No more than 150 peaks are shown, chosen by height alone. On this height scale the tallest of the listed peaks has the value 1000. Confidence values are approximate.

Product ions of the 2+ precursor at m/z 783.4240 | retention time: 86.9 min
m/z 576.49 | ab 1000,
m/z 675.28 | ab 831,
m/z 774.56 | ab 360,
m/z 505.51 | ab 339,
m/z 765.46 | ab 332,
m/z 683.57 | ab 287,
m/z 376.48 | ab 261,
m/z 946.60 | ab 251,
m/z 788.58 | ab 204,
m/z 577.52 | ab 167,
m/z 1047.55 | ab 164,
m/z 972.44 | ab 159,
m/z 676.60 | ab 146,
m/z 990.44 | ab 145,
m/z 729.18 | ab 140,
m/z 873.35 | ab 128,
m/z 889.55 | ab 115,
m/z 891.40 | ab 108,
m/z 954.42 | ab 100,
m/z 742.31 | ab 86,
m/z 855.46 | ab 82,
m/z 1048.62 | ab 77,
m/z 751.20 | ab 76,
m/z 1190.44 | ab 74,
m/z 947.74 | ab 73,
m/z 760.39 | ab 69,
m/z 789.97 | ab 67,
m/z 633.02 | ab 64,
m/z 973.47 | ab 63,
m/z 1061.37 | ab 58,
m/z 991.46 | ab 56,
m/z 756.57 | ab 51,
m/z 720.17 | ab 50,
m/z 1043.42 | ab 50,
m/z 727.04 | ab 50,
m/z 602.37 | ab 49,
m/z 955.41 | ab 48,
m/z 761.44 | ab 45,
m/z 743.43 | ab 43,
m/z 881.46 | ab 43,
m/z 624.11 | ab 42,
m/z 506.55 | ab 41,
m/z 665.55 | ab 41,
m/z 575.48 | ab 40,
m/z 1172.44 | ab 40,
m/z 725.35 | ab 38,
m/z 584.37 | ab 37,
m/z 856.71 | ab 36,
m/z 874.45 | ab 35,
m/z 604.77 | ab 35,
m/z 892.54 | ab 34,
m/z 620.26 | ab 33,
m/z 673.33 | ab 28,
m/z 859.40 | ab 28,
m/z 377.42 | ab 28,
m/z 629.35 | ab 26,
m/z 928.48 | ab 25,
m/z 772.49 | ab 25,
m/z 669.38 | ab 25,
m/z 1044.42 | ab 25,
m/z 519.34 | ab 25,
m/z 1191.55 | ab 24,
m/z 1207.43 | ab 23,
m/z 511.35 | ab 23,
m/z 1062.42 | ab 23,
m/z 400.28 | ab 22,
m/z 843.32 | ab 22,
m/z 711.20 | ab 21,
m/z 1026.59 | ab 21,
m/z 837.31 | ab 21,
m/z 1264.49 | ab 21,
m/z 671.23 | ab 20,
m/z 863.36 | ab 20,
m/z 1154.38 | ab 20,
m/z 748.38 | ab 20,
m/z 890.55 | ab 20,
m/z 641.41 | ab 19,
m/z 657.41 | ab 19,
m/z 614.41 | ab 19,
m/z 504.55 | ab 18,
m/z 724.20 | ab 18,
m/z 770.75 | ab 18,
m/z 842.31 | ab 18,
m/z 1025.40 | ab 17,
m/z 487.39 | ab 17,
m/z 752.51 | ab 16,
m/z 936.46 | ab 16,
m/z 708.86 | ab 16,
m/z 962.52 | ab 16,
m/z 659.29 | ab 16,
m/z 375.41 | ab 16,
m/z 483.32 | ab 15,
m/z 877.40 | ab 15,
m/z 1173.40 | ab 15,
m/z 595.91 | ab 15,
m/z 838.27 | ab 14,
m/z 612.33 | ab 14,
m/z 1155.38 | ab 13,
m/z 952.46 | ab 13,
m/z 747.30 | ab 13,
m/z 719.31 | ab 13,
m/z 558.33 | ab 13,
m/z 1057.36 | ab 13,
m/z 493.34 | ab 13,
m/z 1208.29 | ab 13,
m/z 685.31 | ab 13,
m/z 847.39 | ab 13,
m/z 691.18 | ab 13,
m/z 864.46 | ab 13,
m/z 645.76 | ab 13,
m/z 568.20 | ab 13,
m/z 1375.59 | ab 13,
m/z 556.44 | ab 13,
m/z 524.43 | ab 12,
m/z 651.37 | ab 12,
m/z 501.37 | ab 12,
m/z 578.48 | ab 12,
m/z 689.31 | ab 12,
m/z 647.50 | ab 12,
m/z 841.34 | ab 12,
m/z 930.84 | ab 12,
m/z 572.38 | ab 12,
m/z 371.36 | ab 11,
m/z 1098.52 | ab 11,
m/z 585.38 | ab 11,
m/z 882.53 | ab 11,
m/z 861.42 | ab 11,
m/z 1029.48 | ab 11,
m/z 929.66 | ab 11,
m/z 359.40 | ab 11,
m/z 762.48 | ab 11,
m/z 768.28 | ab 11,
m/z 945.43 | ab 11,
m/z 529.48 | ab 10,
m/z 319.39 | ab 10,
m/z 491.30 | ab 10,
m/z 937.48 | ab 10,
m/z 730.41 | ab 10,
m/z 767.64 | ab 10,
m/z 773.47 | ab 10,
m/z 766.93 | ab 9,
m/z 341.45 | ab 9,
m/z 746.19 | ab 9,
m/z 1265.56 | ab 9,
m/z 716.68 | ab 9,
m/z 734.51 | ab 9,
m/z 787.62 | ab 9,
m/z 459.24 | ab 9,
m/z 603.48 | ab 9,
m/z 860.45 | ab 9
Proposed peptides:
1. LSTGC[Carbamidomethyl]TGTLVAEK[TMT6plex] - 0.99
Modified residues: carbamidomethylation on C5 and a TMT 6/10/11-plex tag on K13
Elemental formula: C63[13C]4H117N16[15N]O23S
Theoretical neutral mass: 1564.8333 Da
Bond coverage: 9 of 12
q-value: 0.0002
Observed mass: 1564.833 Da
Order not fixed by the main ion series: L1-S2, T3-C5
Annotated peaks: 376.48: y1 | 377.42: y1 13C | 505.51: y2 | 506.55: y2 13C | 519.34: b5 | 576.49: y3 | 577.52: y3 13C | 602.37: b6-H2O | 603.48: b6-H2O 13C | 620.26: b6 | 675.28: y4 | 683.57: y11++ | 760.39: b8-H2O | 774.56: precursor-H2O++ | 788.58: y5 | 873.35: b9-H2O | 874.45: b9-H2O 13C | 889.55: y6 | 890.55: y6 13C | 891.40: b9 | 892.54: b9 13C | 928.48: y7-H2O | 929.66: y7-H2O 13C | 946.60: y7 | 947.74: y7 13C | 972.44: b10-H2O | 973.47: b10-H2O 13C | 990.44: b10 | 991.46: b10 13C | 1043.42: b11-H2O | 1044.42: b11-H2O 13C | 1047.55: y8 | 1048.62: y8 13C | 1172.44: b12-H2O | 1173.40: b12-H2O 13C

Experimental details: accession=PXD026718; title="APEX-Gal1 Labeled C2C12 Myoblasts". The specimen is from Mus musculus. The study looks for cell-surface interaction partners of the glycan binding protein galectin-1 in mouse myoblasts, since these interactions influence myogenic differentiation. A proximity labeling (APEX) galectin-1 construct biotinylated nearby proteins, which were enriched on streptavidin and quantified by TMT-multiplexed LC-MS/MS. Digestion protease: trypsin. Mass spectrometer Orbitrap Fusion, fragmentation CID. Fragment m/z values are accurate only to about 0.5.